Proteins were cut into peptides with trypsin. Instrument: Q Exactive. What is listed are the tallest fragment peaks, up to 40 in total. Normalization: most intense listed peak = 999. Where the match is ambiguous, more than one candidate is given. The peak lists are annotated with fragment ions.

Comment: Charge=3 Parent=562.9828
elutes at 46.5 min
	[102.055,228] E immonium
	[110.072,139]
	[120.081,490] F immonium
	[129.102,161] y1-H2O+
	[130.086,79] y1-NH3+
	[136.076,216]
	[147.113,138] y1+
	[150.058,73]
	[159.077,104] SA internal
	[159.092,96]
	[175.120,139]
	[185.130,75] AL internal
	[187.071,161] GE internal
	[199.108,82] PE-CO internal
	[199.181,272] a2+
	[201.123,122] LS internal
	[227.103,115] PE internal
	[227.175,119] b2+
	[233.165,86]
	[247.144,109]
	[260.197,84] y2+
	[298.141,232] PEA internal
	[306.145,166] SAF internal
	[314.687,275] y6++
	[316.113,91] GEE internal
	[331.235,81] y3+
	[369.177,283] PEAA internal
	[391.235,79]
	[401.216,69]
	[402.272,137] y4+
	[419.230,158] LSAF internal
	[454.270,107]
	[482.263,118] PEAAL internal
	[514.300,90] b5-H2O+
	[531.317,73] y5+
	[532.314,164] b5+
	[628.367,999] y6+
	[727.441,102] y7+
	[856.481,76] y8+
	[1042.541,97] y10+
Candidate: ILSAFIGEEVPEAALK, confident, 99%
Monoisotopic mass: 1685.9240 Da | Matched intensity: 83% | Cleavages seen: 11 of 15 | Observed mass: 1685.927 Da | Order not fixed by the main ion series: S3-F5, G7-E8